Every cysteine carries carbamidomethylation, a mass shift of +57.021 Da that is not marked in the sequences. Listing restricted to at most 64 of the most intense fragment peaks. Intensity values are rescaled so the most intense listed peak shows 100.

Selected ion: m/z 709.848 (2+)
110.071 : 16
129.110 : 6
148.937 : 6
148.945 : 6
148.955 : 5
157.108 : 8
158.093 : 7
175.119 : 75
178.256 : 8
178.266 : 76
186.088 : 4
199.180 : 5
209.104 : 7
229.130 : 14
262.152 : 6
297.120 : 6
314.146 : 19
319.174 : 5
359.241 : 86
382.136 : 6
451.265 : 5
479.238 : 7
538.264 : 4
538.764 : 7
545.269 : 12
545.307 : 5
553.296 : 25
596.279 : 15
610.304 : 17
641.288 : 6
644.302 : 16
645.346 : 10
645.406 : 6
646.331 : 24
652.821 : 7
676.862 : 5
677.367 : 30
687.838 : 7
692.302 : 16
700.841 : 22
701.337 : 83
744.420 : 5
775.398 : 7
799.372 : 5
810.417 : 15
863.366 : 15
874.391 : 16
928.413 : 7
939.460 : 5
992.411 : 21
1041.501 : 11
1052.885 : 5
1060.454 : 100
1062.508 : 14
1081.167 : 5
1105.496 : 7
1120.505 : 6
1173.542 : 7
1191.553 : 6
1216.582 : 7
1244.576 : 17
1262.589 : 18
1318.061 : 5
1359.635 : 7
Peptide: RAESAETEADLAR [99%]
Monoisotopic mass: 1417.6797 Da
Explained intensity: 52%
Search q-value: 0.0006
Protein's organism: Rhizobium etli
Order not shown by the fragments: S4-E6, T7-E8, A9-D10
Ion assignments:
b10 1060.454
y3 359.241
precursor-NH3^2 701.337
y1 175.119
precursor-H2O^2 700.841
y12 1262.589
b12 1244.576
b6 644.302
b8 874.391
y11^2 596.279
y10 1062.508
y2-NH3 229.130
y1-H2O 157.108
a12 1216.582
y7 775.398
b11 1173.542
y1-NH3 158.093
y9-H2O^2 479.238
y11 1191.553
y5 545.307

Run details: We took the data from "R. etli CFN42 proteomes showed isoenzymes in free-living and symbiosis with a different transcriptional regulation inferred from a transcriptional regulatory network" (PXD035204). The origin of the sample is Rhizobium etli CFN 42. The sample: strain: CFN42; material: free-living cells; setting: free-living culture; time: 6 h growth; medium: minimal medium with ammonium chloride and succinate. Digestion of the proteins employed trypsin. Instrument: LTQ, HCD.